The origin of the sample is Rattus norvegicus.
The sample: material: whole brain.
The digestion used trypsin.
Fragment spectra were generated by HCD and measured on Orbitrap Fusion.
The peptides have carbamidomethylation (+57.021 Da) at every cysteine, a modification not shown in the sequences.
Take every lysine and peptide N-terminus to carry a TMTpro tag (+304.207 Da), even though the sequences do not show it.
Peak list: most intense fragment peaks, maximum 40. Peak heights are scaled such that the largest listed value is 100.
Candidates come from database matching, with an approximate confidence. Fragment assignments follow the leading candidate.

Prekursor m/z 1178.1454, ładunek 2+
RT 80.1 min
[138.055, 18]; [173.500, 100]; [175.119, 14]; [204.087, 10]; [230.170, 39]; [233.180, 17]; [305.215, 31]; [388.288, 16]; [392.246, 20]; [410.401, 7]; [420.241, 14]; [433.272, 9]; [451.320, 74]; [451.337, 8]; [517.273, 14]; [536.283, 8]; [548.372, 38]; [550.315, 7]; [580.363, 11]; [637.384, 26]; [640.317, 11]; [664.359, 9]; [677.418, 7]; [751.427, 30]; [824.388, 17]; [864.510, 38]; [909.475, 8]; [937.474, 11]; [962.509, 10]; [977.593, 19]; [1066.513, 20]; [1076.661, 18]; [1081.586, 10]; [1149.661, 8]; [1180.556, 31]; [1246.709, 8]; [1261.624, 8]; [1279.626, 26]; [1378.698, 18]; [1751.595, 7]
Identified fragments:
  305.215 whole tag
  392.246 b1
  451.320 y1
  550.315 b3
  580.363 y2
  637.384 y3
  664.359 b4
  751.427 y4
  824.388 b5
  864.510 y5
  909.475 a6
  937.474 b6
  977.593 y6
  1066.513 b7
  1076.661 y7
  1180.556 b8
  1261.624 b9-H2O
  1279.626 b9
  1378.698 b10
Leading candidate: SGTNCLENVVILNGEK (confidence 0.99)
Molecular formula: C88[13C]14H173N23[15N]4O33S
Theoretical neutral mass: 2354.2761 Da
Intensity explained: 53%
Bonds covered: 14 of 15
Measured neutral mass: 2354.276 Da
Order taken from the database: G2-T3